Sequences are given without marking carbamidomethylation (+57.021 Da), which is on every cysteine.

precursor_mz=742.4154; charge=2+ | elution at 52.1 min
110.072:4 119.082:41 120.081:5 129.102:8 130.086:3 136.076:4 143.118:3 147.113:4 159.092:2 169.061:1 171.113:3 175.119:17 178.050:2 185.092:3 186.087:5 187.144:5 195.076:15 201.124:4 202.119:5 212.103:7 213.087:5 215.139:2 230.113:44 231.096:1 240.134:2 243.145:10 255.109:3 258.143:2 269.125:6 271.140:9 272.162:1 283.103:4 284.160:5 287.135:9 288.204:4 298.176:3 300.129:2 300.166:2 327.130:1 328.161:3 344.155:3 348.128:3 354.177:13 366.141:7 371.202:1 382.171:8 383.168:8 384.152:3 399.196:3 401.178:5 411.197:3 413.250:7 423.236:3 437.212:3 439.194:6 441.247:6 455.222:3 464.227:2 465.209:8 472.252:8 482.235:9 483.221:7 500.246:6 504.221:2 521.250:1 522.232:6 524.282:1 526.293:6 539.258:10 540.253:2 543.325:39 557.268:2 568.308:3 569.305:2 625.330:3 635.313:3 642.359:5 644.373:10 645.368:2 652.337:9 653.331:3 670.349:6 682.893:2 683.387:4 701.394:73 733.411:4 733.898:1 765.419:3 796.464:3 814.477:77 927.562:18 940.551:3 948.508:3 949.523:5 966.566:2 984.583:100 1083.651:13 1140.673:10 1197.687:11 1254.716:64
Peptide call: TQGGGVGIIGTPGTIR
Chance of being right: 99%
Mods: none
Elemental formula: C63H110N20O21
Error: +0.5 ppm
Backbone bonds with an ion: 12 of 15
Organism: Myxococcus xanthus
Order not fixed by the main ion series: T1-Q2, P12-T14
Annotated peaks: 143.12: internal GI-CO, 171.11: internal GI, 175.12: y1, 186.09: internal QG, 187.14: internal TI-CO, 202.12: a2, 212.10: b2-H2O, 213.09: b2-NH3, 215.14: internal TI, 230.11: b2, 269.13: b3-H2O, 271.14: internal GGGV, 272.16: internal IGT, 287.14: b3, 288.20: y2, 300.13: internal QGGG, 327.13: b4-NH3, 344.16: b4, 383.17: b5-H2O, 384.15: b5-NH3, 401.18: b5, 472.25: a6, 482.24: b6-H2O, 483.22: b6-NH3, 500.25: b6, 526.29: y5-NH3, 539.26: b7-H2O, 543.33: y5, 557.27: b7, 642.36: a8, 644.37: y6, 652.34: b8-H2O, 653.33: b8-NH3, 670.35: b8, 683.39: y7-H2O, 701.39: y7, 733.41: precursor-H2O^2, 733.90: precursor-NH3^2, 765.42: b9-H2O, 796.46: y8-H2O, 814.48: y8, 927.56: y9, 966.57: y10-H2O, 984.58: y10, 1083.65: y11, 1140.67: y12, 1197.69: y13, 1254.72: y14

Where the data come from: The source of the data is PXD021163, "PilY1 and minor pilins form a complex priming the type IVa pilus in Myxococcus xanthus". The sample is from Myxococcus xanthus DK 1622. Recorded for this sample: strain: DK1622 derivative. Digested with trypsin. What were the spectra measured on? Q Exactive.